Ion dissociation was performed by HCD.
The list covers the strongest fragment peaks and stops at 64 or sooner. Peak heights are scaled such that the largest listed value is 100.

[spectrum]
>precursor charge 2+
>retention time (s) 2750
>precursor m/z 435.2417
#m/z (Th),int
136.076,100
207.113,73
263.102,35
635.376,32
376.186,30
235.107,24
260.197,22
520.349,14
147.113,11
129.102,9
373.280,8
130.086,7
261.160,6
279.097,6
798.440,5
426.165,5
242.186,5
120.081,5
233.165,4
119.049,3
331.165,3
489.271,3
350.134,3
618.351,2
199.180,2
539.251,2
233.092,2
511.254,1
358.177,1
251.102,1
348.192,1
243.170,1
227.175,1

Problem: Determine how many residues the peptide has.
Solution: A total of 7 residues.

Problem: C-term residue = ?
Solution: Lysine, written K.

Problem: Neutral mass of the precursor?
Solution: Using (m/z − 1.00728) × 2, the mass is 868.469 Da.

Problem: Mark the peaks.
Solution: 120.08 immonium F; 129.10 y1-H2O; 130.09 y1-NH3; 136.08 immonium Y; 147.11 y1; 199.18 internal-LL-CO; 207.11 a2; 227.18 internal-LL; 233.17 internal-FL-CO; 235.11 b2; 242.19 y2-H2O; 243.17 y2-NH3; 251.10 internal-YD-CO; 260.20 y2; 261.16 internal-FL; 263.10 internal-DF; 279.10 internal-YD; 350.13 b3; 373.28 y3; 376.19 internal-DFL; 426.17 internal-YDF; 489.27 internal-DFLL; 520.35 y4; 539.25 internal-YDFL; 618.35 y5-NH3; 635.38 y5; 798.44 y6

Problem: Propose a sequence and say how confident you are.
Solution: AYDFLLK
Estimated probability: 99%